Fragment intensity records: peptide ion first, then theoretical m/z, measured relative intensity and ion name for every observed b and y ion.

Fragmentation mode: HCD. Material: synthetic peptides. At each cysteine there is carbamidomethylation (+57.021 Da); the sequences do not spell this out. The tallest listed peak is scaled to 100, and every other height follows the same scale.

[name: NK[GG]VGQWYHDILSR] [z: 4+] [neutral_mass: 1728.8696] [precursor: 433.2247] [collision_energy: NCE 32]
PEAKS
- 740.4050 = 100% (y6)
- 603.3461 = 86% (y5)
- 357.1881 = 67% (b2)
- 370.7061 = 61% (y6^2)
- 903.4683 = 61% (y7)
- 637.8174 = 58% (y10^2)
- 488.3191 = 48% (y4)
- 452.2378 = 39% (y7^2)
- 545.2775 = 32% (y8^2)
- 175.1190 = 28% (y1)
- 262.1510 = 28% (y2)
- 375.2350 = 28% (y3)
- 1089.5476 = 26% (y8)
- 687.3517 = 19% (y11^2)
- 456.2565 = 14% (b3)
- 179.0977 = 5% (b2^2)
- 228.6319 = 5% (b3^2)

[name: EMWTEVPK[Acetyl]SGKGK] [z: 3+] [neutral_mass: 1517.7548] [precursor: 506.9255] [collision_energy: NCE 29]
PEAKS
- 743.4410 = 100% (y7)
- 372.2242 = 99% (y7^2)
- 536.8035 = 53% (y10^2)
- 421.7584 = 37% (y8^2)
- 629.8431 = 34% (y11^2)
- 476.2827 = 19% (y5)
- 842.5094 = 16% (y8)
- 486.2797 = 15% (y9^2)
- 261.0904 = 9% (b2)
- 971.5520 = 9% (y9)
- 646.3882 = 7% (y6)
- 389.2507 = 5% (y4)
- 147.1128 = 4% (y1)
- 204.1343 = 4% (y2)
- 1072.5997 = 4% (y10)
- 238.6450 = 2% (y5^2)
- 447.1697 = 2% (b3)
- 548.2173 = 2% (b4)
- 332.2292 = 1% (y3)
- 695.3634 = 1% (y12^2)

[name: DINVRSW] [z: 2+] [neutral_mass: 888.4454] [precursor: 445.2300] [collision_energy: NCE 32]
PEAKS
- 661.3416 = 100% (y5)
- 547.2987 = 16% (y4)
- 448.2303 = 10% (y3)
- 229.1183 = 7% (b2)
- 205.0972 = 4% (y1)
- 292.1292 = 4% (y2)
- 343.1612 = 3% (b3)
- 598.3307 = 2% (b5)

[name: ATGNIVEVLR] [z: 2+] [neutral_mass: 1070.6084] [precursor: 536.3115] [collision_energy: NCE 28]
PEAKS
- 615.3824 = 100% (y5)
- 516.3140 = 40% (y4)
- 899.5309 = 40% (y8)
- 728.4665 = 20% (y6)
- 173.0921 = 19% (b2)
- 457.2405 = 14% (b5)
- 344.1565 = 13% (b4)
- 387.2714 = 9% (y3)
- 842.5094 = 8% (y7)
- 288.2030 = 7% (y2)
- 175.1190 = 6% (y1)
- 500.7929 = 4% (y9^2)
- 556.3090 = 2% (b6)
- 364.7369 = 1% (y6^2)
- 1000.5786 = 1% (y9)

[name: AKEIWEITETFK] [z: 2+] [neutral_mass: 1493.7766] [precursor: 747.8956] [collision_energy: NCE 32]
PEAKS
- 1053.5251 = 100% (y8)
- 329.1819 = 70% (b3)
- 200.1394 = 69% (b2)
- 625.3192 = 59% (y5)
- 1295.6519 = 54% (y10)
- 738.4033 = 49% (y6)
- 867.4458 = 48% (y7)
- 147.1128 = 43% (y1)
- 1166.6093 = 38% (y9)
- 712.3770 = 33% (y11^2)
- 294.1812 = 32% (y2)
- 395.2289 = 32% (y3)
- 442.2660 = 28% (b4)
- 524.2715 = 16% (y4)
- 870.4720 = 14% (b7)
- 628.3453 = 10% (b5)
- 971.5197 = 10% (b8)
- 757.3879 = 7% (b6)